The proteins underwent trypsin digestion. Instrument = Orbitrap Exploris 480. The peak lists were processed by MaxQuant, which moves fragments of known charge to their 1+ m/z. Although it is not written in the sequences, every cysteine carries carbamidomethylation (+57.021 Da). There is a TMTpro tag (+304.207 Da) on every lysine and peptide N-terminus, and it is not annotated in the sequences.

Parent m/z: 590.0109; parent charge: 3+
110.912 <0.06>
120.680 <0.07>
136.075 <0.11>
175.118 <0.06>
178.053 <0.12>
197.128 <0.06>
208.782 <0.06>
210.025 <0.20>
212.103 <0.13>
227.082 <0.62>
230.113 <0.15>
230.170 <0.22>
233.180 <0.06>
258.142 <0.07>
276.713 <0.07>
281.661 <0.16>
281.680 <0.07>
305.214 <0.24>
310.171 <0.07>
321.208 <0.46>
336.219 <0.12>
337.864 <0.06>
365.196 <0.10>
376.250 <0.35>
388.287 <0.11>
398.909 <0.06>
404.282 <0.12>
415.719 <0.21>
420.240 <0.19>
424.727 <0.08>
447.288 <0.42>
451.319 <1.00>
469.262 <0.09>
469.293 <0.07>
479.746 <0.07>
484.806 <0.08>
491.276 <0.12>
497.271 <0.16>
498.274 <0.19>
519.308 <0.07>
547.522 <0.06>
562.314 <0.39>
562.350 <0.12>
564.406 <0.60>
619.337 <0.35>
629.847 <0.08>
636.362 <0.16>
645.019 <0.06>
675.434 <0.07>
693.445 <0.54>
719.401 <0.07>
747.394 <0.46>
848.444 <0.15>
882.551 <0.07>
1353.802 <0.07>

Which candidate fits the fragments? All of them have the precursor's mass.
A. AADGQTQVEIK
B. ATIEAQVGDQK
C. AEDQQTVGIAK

The answer is A. Series b and y, matched ions: 9 for A, 2 for B and 2 for C.

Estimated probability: 99%
Marked peaks: 451.319 is y1, 564.406 is y2, 693.445 is y3, 376.250 is b1, 447.288 is b2, 562.314 is b3, 619.337 is b4, 747.394 is b5, 848.444 is b6, 675.434 is y3-H2O, 719.401 is a5, 212.103 is internal QT-H2O, 230.113 is internal QT, 305.214 is whole tag